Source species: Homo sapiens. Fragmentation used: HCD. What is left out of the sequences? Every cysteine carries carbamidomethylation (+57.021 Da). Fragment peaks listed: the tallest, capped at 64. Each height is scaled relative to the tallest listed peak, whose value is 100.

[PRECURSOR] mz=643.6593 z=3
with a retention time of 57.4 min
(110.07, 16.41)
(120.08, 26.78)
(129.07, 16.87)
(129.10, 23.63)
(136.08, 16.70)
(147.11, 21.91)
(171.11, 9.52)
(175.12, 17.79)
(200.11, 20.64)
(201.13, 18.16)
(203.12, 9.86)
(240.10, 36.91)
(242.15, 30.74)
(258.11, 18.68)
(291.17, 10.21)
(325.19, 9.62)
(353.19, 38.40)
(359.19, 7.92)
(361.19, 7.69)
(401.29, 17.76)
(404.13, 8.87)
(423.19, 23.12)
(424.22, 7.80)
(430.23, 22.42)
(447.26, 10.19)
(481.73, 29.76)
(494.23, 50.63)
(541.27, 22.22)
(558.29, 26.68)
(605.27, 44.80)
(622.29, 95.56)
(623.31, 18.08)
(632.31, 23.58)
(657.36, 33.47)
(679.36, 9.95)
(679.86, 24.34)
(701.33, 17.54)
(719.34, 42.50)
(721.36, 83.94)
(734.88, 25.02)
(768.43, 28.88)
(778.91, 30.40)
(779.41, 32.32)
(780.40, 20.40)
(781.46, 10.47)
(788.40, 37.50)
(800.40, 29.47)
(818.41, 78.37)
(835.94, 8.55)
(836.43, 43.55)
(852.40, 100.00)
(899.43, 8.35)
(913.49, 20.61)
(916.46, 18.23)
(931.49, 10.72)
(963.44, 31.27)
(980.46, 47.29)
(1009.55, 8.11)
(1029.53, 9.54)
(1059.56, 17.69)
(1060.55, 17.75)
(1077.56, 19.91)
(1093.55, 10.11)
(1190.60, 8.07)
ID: LGTGTGYSVLQMVQAM(ox)EK [99%]
Molecular formula: C82H137N21O28S2
Mass error: +9.2 ppm
Intensity explained: 63%
Bonds covered: 10 of 17
Species: Homo sapiens
Measured neutral mass: 1927.956 Da
Peak labels:
147.11: y1
423.19: y3
494.23: y4
622.29: y5
721.36: y6
361.19: y6(2+)
852.40: y7
980.46: y8
1093.55: y9
171.11: b2
430.23: b5
836.43: b9
1077.56: b11
129.10: y1-18
558.29: y5-64
605.27: y5-17
657.36: y6-64
788.40: y7-64
916.46: y8-64
963.44: y8-17
481.73: y8-18(2+)
899.43: y17-18(2+)
632.31: b7-18
719.34: b8-18
818.41: b9-18
931.49: b10-18
1059.56: b11-18
1190.60: b12-18
200.11: int. QA
242.15: int. LQ
136.08: immonium Y